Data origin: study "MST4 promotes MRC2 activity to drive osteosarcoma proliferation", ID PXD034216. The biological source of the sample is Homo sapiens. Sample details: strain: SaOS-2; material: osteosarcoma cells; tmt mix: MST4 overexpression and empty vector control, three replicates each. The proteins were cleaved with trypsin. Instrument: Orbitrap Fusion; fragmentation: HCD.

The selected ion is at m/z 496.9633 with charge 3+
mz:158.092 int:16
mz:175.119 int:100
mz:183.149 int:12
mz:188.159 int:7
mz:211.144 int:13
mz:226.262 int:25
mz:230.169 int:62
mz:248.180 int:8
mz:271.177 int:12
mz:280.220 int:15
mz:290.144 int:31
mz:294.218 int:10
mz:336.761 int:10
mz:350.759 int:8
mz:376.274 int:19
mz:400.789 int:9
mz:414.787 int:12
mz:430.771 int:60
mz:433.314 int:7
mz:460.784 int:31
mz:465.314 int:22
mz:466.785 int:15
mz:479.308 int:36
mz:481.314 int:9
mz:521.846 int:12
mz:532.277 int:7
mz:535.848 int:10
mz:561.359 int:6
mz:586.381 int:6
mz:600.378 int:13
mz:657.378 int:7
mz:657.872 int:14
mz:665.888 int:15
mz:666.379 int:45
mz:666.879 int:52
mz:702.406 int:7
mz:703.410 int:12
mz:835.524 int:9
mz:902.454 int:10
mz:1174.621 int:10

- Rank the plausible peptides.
  [TMT6plex]-K[TMT6plex]LQEIEDR (high)

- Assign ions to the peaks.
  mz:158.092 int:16 [y(1)-NH3+]
mz:175.119 int:100 [y(1)+]
mz:183.149 int:12 [none]
mz:188.159 int:7 [none]
mz:211.144 int:13 [none]
mz:226.262 int:25 [none]
mz:230.169 int:62 [intact tag]
mz:248.180 int:8 [none]
mz:271.177 int:12 [none]
mz:280.220 int:15 [none]
mz:290.144 int:31 [y(2)+]
mz:294.218 int:10 [b(1)++]
mz:336.761 int:10 [none]
mz:350.759 int:8 [b(2)++]
mz:376.274 int:19 [none]
mz:400.789 int:9 [none]
mz:414.787 int:12 [b(3)++]
mz:430.771 int:60 [none]
mz:433.314 int:7 [none]
mz:460.784 int:31 [none]
mz:465.314 int:22 [none]
mz:466.785 int:15 [none]
mz:479.308 int:36 [b(4)++]
mz:481.314 int:9 [none]
mz:521.846 int:12 [none]
mz:532.277 int:7 [y(4)+]
mz:535.848 int:10 [b(5)++]
mz:561.359 int:6 [none]
mz:586.381 int:6 [none]
mz:600.378 int:13 [b(6)++]
mz:657.378 int:7 [none]
mz:657.872 int:14 [none]
mz:665.888 int:15 [none]
mz:666.379 int:45 [none]
mz:666.879 int:52 [none]
mz:702.406 int:7 [none]
mz:703.410 int:12 [none]
mz:835.524 int:9 [none]
mz:902.454 int:10 [y(7)+]
mz:1174.621 int:10 [none]

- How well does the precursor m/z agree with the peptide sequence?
  A theoretical m/z of 496.9644 puts the error at -2.2 ppm.

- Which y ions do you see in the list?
  y1, y2, y4 and y7.

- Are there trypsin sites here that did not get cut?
  1 skipped, after K1.